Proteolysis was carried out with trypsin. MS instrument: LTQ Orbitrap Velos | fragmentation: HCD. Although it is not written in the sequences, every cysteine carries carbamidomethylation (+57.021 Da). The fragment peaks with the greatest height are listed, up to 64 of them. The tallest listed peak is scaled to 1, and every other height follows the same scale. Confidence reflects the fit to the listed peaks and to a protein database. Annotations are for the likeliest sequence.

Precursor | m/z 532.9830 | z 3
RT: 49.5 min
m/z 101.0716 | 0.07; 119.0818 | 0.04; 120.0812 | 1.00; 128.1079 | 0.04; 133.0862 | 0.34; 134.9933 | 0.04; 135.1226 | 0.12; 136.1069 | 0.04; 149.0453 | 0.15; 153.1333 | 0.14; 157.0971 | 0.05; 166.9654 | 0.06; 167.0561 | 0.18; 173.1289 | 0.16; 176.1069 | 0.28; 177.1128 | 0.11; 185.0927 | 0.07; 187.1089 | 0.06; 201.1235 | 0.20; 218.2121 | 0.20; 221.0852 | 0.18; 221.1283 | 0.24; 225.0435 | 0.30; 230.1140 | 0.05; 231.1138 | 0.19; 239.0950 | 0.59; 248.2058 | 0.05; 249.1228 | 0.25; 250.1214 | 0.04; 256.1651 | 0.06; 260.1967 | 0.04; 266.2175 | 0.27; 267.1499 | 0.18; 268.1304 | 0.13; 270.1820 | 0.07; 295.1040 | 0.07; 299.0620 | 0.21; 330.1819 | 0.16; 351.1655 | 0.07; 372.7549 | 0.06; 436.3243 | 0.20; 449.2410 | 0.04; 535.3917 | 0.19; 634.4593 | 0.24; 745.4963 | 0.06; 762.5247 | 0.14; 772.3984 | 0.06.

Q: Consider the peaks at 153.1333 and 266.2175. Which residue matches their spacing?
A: The residue matching the gap of 113.0842 is leucine or isoleucine (L/I), residue mass 113.0841.

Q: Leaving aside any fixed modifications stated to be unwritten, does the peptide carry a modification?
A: Yes, the peptide is modified: a heavy SILAC label on K15.

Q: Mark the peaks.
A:
ion	m/z
imm F	120.0812
y2	266.2175
b2	249.1228
a2	221.1283
y6	634.4593
int(TV)	201.1235
y4	436.3243
b2-H2O	231.1138
y5	535.3917
int(TV-CO)	173.1289
b3-H2O	330.1819
y7	762.5247
y1	153.1333
y1-H2O	135.1226
int(VGI)	270.1820
int(PS)	185.0927
imm Q	101.0716
y7-NH3	745.4963
int(VVG)	256.1651
int(TQ)	230.1140
int(VG)	157.0971
y2-H2O	248.2058
b4	449.2410
y1-NH3	136.1069

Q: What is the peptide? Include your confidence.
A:
1. FTVTPSTTQVVGILK(+6.02) | 99%

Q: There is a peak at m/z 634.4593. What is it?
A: Identity of m/z 634.4593: y6 - the last 6 residues (VVGILK), charge 1+.